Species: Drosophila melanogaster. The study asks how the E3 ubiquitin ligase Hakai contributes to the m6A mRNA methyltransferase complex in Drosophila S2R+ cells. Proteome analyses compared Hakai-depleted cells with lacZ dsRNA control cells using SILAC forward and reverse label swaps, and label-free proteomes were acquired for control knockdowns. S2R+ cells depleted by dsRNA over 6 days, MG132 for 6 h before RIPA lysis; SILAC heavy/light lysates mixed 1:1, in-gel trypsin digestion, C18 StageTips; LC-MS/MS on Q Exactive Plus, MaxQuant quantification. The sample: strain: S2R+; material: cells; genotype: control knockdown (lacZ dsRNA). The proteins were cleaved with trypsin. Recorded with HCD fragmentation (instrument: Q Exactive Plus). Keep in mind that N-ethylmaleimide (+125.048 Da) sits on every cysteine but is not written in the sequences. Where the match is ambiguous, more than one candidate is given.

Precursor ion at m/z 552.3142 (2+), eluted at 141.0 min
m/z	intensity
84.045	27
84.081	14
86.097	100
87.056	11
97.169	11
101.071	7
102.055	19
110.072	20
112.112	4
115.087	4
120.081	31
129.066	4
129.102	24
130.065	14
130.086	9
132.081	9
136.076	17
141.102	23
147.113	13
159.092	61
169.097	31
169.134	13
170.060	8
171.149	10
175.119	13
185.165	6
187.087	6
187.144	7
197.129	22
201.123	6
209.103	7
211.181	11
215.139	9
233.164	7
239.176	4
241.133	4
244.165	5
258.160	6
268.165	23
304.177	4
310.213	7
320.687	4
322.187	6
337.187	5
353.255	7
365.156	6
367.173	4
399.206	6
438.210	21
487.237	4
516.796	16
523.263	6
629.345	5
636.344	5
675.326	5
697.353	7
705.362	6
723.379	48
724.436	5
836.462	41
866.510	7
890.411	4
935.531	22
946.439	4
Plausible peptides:
1. APVISLNSFR (near certain)
PTMs: none; Formula: C50H82N14O14; Monoisotopic mass: 1102.6135 Da; Intensity explained: 50%; Backbone bonds with an ion: 8 of 9; Protein's organism: Drosophila melanogaster; Order not shown by the fragments: N7-S8
Marked peaks: 175.119 -> y1; 322.187 -> y2; 523.263 -> y4; 636.344 -> y5; 723.379 -> y6; 836.462 -> y7; 935.531 -> y8; 516.796 -> y9 2+; 169.097 -> b2; 268.165 -> b3; 304.177 -> y2-H2O; 705.362 -> y6-H2O; 141.102 -> a2; 169.134 -> internal-PV-CO; 197.129 -> internal-PV; 201.123 -> internal-IS; 310.213 -> internal-PVI; 86.097 -> imm L/I; 87.056 -> imm N; 120.081 -> imm F